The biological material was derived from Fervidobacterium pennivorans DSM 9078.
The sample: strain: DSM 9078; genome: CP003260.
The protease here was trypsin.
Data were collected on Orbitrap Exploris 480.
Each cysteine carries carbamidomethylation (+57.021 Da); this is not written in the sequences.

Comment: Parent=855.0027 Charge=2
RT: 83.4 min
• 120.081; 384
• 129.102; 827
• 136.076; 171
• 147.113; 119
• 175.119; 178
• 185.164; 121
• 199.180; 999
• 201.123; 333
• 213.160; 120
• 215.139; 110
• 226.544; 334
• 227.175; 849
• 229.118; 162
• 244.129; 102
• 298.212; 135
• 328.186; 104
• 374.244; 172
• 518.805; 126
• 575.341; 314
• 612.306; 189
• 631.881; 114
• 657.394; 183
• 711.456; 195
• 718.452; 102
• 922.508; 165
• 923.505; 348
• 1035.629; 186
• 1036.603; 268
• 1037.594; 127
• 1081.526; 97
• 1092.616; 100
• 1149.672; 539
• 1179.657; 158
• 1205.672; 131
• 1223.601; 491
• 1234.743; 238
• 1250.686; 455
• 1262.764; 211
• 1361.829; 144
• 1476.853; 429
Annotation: 227.175 b2 +LI, 298.212 b3 +A, 711.456 b7, 1035.629 b10 +PIN, 1149.672 b11 +N, 575.341 b11^2, 1262.764 b12 +I, 631.881 b12^2, 1361.829 b13 +V, 1476.853 b14 +D, 215.139 y2-H2O, 199.180 a2, 185.164 int(IV-CO), 201.123 int(DI-CO), 213.160 int(IV), 229.118 int(DI), 328.186 int(IVD)
Matches:
#1 LIASGIRPINNIVDIT	0.99
Elemental formula: C76H133N21O23
Calculated monoisotopic mass: 1707.9883 Da
Mass error: +1.5 ppm
Bonds covered: 8 of 15
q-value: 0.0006
From protein: Phenylalanine--tRNA ligase beta subunit (pheT, H9UCZ5)
Observed mass: 1707.991 Da
Termini: one end was not made by the enzyme
Order taken from the database: S4-R7, P8-N10, I15-T16